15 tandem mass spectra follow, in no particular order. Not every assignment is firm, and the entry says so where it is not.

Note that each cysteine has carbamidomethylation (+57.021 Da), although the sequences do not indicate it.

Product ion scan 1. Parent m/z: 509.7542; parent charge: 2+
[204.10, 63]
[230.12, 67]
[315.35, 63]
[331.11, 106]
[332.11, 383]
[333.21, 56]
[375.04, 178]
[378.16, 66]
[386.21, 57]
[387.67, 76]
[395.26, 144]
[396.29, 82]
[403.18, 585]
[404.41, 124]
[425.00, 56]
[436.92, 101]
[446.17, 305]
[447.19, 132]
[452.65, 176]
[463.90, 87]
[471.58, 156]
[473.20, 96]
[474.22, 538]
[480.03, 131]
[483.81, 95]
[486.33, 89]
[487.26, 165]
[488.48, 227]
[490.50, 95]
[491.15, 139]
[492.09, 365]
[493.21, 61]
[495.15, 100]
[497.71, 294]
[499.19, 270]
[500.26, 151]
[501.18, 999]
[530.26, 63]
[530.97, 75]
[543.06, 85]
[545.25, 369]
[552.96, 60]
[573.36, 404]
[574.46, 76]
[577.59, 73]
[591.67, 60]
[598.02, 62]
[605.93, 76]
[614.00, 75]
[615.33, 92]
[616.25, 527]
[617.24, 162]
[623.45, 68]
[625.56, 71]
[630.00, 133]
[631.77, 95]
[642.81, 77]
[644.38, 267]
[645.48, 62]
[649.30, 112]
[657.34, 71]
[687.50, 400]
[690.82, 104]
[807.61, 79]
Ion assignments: none
Best candidate: no peptide assigned

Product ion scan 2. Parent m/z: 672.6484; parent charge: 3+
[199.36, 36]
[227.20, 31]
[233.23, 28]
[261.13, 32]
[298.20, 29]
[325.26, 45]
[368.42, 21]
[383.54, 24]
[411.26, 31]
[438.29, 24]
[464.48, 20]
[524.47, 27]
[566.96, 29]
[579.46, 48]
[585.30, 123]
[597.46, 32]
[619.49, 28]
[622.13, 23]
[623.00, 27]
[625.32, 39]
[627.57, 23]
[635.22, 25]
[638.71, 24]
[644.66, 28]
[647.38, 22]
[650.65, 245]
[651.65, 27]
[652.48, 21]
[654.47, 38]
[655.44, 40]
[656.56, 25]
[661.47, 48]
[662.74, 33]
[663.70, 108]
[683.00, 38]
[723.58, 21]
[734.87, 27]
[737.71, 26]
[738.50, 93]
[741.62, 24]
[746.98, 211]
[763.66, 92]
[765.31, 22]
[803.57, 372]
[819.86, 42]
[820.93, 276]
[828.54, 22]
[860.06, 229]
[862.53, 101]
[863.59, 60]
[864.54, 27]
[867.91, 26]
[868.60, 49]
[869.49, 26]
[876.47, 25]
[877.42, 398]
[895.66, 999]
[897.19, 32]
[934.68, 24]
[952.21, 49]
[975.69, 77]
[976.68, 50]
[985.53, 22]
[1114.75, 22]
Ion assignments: 895.66 -> y14++, 803.57 -> y12++, 860.06 -> y13++, 746.98 -> y11++, 625.32 -> y9++, 683.00 -> y10++, 227.20 -> b2, 411.26 -> b4, 298.20 -> b3, 524.47 -> b5
Best candidate: LLALLQDSWCHEENCK
Certainty: high
Mods: only the fixed ones; Molecular formula: C86H134N24O28S2; Backbone bonds with an ion: 6 of 15; Taxon: Mus musculus; Order taken from the database: S8-K16

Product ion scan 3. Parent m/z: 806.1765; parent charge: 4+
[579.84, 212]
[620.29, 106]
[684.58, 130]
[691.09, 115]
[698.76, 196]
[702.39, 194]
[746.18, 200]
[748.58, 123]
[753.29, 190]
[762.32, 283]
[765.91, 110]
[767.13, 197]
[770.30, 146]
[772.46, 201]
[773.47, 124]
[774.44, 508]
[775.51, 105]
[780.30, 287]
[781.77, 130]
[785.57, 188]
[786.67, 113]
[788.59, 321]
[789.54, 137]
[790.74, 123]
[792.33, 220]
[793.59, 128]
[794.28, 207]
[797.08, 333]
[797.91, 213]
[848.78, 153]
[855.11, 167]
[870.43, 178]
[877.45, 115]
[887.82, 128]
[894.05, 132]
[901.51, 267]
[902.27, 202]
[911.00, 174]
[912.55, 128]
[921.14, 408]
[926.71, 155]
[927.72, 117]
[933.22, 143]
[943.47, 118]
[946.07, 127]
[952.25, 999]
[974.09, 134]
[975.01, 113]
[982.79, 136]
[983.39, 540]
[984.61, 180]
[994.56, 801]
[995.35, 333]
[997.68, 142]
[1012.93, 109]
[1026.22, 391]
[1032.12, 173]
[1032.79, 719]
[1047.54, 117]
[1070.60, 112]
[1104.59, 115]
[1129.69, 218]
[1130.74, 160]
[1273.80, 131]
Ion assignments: none
Best candidate: not identified

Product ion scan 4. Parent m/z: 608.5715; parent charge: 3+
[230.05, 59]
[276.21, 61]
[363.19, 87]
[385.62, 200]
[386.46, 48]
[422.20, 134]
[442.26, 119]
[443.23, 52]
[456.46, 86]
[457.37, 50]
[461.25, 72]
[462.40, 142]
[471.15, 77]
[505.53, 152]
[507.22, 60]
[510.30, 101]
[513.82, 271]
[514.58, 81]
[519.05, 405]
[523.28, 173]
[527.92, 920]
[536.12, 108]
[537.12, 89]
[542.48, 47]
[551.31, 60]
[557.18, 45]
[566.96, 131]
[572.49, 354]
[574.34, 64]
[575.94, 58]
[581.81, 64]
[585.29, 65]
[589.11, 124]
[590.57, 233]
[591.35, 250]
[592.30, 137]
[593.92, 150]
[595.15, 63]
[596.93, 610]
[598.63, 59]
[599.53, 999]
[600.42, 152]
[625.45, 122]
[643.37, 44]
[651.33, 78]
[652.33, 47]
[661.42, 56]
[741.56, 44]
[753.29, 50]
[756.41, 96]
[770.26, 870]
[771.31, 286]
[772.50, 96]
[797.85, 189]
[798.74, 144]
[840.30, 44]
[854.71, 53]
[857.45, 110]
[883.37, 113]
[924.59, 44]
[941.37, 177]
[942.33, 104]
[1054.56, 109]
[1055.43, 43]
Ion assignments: 527.92 -> b9++, 770.26 -> y6, 771.31 -> y6 13C, 385.62 -> y6++, 797.85 -> y13++, 941.37 -> b8, 523.28 -> y4, 462.40 -> b8-H2O++, 422.20 -> y3, 442.26 -> y7++, 883.37 -> y7, 1054.56 -> b9, 942.33 -> b8 13C, 651.33 -> b11++, 471.15 -> b8++, 230.05 -> b2, 753.29 -> y6-NH3, 1055.43 -> b9 13C
Best candidate: DNGLHDCELCSTCDK
Certainty: high
Mods: only the fixed ones; Molecular formula: C69H110N22O30S3; Backbone bonds with an ion: 5 of 14; Taxon: Mus musculus; Order taken from the database: D1-N2, G3-E8, C10-S11, C13-K15

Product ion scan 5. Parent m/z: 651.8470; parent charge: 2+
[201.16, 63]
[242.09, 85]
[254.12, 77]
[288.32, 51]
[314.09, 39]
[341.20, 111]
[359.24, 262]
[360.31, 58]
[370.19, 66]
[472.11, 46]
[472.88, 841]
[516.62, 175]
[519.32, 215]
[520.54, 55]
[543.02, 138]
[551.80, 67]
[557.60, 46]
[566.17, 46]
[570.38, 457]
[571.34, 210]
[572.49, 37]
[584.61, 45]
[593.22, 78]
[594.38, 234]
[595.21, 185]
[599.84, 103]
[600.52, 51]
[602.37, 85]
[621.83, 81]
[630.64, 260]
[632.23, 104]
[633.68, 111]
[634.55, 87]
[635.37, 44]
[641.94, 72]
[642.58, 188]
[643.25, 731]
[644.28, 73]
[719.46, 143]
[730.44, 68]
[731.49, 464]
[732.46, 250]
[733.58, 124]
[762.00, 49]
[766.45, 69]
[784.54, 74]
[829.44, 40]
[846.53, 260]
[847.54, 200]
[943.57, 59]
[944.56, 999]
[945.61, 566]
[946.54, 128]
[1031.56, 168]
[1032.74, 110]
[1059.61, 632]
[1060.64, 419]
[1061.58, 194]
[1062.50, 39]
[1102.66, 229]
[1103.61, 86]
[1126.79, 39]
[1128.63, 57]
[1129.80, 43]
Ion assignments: none
Best candidate: none found

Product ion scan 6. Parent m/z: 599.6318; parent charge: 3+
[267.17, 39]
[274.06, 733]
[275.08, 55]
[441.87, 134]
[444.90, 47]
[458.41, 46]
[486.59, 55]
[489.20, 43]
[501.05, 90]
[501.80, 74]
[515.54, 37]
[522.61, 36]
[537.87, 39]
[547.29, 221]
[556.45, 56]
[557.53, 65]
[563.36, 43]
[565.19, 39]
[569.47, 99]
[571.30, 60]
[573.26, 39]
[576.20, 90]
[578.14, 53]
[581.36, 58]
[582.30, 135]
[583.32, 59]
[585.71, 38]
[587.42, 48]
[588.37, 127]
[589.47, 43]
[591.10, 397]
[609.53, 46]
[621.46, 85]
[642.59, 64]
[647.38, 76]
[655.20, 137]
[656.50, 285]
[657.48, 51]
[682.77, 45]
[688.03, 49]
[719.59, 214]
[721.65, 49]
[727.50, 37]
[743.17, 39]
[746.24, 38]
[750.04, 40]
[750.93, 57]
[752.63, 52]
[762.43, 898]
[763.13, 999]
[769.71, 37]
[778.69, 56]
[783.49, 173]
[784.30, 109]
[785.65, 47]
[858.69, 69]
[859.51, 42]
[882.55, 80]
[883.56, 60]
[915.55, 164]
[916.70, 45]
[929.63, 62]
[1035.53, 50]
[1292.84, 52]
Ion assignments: 762.43 -> b14++, 656.50 -> y6, 719.59 -> y13++, 783.49 -> y14++, 915.55 -> b8, 655.20 -> y12++, 441.87 -> y8++, 576.20 -> y15+++, 882.55 -> y8, 557.53 -> y5, 571.30 -> b10++, 657.48 -> y6 13C, 785.65 -> y7, 458.41 -> b8++, 916.70 -> b8 13C
Best candidate: ACKEAAFHPEVAPDVR
Certainty: high
Mods: only the fixed ones; Molecular formula: C78H121N23O24S; Backbone bonds with an ion: 9 of 15; Taxon: Mus musculus; Order taken from the database: A5-H8, A12-D14, V15-R16

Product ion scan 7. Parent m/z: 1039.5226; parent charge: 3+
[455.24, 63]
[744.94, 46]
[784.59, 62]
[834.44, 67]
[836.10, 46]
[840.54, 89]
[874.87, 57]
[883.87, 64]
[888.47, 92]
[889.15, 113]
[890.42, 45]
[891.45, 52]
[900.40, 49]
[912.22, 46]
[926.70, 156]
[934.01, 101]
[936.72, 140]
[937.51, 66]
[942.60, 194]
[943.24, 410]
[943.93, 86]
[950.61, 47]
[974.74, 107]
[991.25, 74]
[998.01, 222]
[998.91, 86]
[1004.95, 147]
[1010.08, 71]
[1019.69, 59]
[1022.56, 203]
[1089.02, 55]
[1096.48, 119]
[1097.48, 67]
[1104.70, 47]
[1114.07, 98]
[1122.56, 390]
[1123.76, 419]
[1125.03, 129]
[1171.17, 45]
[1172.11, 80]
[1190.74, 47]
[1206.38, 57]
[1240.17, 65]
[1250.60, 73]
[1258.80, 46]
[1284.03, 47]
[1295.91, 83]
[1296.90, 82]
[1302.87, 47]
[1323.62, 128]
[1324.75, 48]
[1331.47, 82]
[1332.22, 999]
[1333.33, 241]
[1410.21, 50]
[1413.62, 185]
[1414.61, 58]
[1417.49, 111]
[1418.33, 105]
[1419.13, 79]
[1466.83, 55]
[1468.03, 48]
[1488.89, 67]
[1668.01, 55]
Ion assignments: none
Best candidate: unassigned

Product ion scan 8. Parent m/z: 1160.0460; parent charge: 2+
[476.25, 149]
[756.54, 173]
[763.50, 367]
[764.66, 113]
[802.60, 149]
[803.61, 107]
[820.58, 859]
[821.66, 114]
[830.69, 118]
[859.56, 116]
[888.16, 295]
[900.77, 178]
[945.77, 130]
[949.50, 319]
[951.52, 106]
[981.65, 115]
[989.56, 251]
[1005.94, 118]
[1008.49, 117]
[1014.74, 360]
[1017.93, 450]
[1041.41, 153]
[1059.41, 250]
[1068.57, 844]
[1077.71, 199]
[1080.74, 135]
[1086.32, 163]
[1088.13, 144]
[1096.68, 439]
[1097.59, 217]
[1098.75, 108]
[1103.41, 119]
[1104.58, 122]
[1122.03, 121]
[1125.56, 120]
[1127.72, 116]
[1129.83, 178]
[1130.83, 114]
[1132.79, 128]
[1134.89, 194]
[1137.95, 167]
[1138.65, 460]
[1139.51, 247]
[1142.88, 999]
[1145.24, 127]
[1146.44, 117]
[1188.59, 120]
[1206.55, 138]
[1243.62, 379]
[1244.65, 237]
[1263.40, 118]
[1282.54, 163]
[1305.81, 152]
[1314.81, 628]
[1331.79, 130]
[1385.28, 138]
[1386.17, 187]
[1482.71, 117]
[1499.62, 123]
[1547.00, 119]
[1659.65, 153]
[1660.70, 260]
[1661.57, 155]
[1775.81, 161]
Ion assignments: 820.58 -> y7, 1314.81 -> y11, 1017.93 -> y18++, 1096.68 -> y9, 1243.62 -> y10, 763.50 -> y6, 949.50 -> y8, 888.16 -> y15++, 1244.65 -> y10 13C, 1097.59 -> y9 13C, 802.60 -> y7-H2O, 1206.55 -> b12-NH3, 945.77 -> y16++, 1499.62 -> b14, 830.69 -> y14++, 1482.71 -> b14-NH3, 821.66 -> y7 13C, 764.66 -> y6 13C
Best candidate: LATGSDDNCAAFFEGPPFKFK
Certainty: high
Mods: only the fixed ones; Molecular formula: C106H151N25O32S; Backbone bonds with an ion: 10 of 20; Taxon: Mus musculus; Order taken from the database: L1-T3, G4-S5, N8-A10, P16-K21

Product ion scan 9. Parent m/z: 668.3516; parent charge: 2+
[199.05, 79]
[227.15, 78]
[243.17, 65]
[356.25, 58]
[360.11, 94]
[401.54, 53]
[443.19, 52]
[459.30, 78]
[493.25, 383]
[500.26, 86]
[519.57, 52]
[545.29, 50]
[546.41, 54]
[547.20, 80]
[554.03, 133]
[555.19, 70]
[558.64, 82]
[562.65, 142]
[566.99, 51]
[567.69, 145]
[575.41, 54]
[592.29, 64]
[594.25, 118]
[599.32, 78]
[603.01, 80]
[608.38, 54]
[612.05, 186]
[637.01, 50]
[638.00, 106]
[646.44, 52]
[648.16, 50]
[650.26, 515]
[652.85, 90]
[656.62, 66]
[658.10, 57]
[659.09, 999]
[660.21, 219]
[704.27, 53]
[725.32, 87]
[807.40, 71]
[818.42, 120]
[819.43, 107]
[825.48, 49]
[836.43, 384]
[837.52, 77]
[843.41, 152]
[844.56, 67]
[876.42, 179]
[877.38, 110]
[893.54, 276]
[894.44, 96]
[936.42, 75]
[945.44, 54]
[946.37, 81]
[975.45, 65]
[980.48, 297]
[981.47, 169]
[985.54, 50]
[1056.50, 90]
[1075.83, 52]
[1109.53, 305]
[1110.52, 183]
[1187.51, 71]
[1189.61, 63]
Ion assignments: 659.09 -> precursor-H2O++, 1109.53 -> y10, 1110.52 -> y10 13C, 876.42 -> y8-H2O, 877.38 -> y8-H2O 13C, 199.05 -> a2, 945.44 -> b9, 646.44 -> b6
Best candidate: (ac)-SPKSGFEGLFPK
Certainty: high
Mods: acetylation on the N-terminus; Molecular formula: C63H94N14O18; Backbone bonds with an ion: 3 of 11; Taxon: Mus musculus; Order taken from the database: S1-P2, K3-F6, E7-L9, F10-K12

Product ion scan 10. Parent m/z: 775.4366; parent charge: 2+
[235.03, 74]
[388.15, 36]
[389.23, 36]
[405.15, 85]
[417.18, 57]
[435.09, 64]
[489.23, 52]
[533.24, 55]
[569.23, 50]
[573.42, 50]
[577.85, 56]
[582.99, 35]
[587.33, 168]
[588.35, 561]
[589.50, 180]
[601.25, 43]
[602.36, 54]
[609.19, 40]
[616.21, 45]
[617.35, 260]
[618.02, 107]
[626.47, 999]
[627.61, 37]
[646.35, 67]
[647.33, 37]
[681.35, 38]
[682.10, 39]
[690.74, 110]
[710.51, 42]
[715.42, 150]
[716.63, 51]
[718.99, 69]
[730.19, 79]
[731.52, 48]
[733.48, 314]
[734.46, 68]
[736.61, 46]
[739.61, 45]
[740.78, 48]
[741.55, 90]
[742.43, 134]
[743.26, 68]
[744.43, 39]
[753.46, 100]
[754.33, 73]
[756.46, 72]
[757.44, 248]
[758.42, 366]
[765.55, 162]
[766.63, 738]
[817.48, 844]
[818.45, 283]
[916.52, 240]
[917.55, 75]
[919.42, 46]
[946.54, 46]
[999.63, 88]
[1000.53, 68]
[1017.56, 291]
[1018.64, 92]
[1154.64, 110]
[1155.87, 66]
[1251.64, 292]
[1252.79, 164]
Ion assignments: 626.47 -> y11++, 817.48 -> y7, 766.63 -> precursor-H2O++, 733.48 -> b7, 1251.64 -> y11, 1017.56 -> y9, 818.45 -> y7 13C, 617.35 -> b6-NH3, 916.52 -> y8, 1252.79 -> y11 13C, 715.42 -> b7-H2O, 690.74 -> y12++, 1154.64 -> y10, 1018.64 -> y9 13C, 999.63 -> y9-H2O, 917.55 -> y8 13C, 718.99 -> y13++, 734.46 -> b7 13C, 577.85 -> y10++, 533.24 -> b5
Best candidate: IGKPHTVPCKVTGR
Certainty: high
Mods: only the fixed ones; Molecular formula: C67H116N22O18S; Backbone bonds with an ion: 7 of 13; Taxon: Mus musculus; Order taken from the database: P8-R14

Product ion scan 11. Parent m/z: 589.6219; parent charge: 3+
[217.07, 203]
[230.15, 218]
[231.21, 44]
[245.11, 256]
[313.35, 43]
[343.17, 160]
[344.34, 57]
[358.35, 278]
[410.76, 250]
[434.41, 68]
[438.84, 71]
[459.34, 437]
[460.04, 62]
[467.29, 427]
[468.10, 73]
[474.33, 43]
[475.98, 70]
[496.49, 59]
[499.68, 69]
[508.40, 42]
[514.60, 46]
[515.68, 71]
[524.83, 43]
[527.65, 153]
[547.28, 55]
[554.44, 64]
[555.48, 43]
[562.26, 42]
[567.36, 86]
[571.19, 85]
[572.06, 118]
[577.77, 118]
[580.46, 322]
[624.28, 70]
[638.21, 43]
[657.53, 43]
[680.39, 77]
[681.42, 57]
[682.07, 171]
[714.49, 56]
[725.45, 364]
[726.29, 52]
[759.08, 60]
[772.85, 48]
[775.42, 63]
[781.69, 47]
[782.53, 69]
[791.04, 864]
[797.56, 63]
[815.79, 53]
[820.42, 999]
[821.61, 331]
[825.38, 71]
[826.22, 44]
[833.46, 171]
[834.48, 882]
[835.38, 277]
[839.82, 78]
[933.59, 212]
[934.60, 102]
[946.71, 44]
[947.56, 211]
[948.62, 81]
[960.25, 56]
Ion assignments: none
Best candidate: not identified

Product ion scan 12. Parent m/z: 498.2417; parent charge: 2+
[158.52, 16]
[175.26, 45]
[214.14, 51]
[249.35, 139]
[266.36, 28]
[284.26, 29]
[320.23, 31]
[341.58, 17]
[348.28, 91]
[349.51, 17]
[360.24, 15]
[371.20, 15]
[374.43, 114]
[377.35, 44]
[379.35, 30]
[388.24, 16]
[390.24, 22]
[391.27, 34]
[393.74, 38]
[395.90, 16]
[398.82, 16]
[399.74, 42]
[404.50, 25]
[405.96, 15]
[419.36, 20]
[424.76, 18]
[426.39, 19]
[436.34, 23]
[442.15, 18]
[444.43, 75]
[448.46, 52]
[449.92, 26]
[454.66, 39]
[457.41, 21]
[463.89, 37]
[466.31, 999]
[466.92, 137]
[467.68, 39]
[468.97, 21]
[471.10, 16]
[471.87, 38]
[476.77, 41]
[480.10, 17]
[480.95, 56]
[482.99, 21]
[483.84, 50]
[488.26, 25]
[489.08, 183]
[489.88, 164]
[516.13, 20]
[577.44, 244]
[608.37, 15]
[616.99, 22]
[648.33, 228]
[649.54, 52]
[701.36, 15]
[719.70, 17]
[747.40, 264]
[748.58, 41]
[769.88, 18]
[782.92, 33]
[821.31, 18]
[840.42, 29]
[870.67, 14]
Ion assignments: 747.40 -> y7, 577.44 -> y5, 648.33 -> y6, 489.08 -> precursor-H2O++, 249.35 -> b2, 374.43 -> y7++, 348.28 -> b3, 175.26 -> y1, 748.58 -> y7 13C, 391.27 -> a4, 320.23 -> a3
Best candidate: TM(ox)VAGCGKR
Certainty: high
Mods: oxidation on M2; Molecular formula: C38H70N14O13S2; Backbone bonds with an ion: 4 of 8; Taxon: Mus musculus; Order taken from the database: T1-M2, G5-K8

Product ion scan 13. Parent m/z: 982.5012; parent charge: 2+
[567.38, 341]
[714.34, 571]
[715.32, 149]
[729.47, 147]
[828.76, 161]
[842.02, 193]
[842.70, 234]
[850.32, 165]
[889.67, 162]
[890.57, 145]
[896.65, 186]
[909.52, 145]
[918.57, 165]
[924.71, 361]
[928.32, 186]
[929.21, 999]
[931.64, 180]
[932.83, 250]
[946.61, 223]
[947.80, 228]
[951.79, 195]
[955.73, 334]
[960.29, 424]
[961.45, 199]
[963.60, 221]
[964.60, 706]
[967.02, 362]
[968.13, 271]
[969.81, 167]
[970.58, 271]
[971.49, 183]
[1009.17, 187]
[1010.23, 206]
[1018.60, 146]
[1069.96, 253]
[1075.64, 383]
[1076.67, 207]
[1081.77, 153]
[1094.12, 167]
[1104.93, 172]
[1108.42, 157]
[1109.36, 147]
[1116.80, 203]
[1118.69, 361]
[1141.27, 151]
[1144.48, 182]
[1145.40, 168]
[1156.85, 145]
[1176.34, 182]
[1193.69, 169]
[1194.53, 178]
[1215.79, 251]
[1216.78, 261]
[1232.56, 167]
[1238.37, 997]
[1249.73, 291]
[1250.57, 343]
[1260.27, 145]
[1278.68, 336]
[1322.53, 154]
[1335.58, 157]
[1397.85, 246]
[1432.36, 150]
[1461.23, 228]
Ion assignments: none
Best candidate: none found

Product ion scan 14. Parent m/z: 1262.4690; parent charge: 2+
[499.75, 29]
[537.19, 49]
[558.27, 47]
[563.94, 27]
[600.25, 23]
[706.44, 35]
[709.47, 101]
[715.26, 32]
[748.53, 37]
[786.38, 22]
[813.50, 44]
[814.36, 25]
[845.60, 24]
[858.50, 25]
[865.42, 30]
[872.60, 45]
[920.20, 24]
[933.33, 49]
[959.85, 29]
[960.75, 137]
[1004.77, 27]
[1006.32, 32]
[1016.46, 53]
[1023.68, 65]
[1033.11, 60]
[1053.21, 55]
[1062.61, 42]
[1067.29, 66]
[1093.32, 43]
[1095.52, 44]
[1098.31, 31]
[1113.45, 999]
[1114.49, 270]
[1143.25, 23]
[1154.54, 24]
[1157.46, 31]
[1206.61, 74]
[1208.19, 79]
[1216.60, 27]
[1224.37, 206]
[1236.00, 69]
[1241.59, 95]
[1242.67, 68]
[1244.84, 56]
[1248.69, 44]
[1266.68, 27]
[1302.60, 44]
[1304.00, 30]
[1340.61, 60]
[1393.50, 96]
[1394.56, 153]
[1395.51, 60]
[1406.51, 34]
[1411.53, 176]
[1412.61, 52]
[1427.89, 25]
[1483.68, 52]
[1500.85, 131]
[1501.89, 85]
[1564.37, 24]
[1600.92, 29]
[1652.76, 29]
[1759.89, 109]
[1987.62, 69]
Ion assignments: none
Best candidate: not identified

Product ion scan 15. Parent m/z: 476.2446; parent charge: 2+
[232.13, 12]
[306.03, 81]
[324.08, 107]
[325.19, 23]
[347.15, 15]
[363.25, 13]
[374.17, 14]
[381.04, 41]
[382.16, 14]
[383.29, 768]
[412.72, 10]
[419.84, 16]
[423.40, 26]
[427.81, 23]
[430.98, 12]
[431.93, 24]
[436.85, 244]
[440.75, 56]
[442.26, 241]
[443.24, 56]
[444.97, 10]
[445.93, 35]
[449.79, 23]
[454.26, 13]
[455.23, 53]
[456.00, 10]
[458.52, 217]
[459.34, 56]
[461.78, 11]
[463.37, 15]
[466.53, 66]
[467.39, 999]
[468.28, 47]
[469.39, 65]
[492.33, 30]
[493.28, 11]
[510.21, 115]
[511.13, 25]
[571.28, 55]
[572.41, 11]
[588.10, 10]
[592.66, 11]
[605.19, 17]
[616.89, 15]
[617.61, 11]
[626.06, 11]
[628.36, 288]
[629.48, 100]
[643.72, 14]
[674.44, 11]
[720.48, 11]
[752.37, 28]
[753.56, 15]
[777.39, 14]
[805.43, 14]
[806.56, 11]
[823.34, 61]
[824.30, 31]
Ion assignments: 467.39 -> precursor-H2O++, 442.26 -> b4, 510.21 -> y4, 443.24 -> b4 13C, 492.33 -> y4-H2O, 511.13 -> y4 13C
Best candidate: (ac)-VGNEYVTK
Certainty: fairly high
Mods: acetylation on the N-terminus; Molecular formula: C42H66N10O15; Backbone bonds with an ion: 1 of 7; Order taken from the database: V1-E4, Y5-K8

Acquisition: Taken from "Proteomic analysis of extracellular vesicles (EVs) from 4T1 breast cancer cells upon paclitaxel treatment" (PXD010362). In terms of species, the sample is from Mus musculus. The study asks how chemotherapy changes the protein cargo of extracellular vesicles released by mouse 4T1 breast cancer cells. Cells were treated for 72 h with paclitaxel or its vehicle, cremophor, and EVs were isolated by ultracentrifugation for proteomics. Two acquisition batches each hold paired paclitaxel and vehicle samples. Measured on LTQ Orbitrap Elite. Fragments were measured at unit resolution, so match them within 0.5 m/z.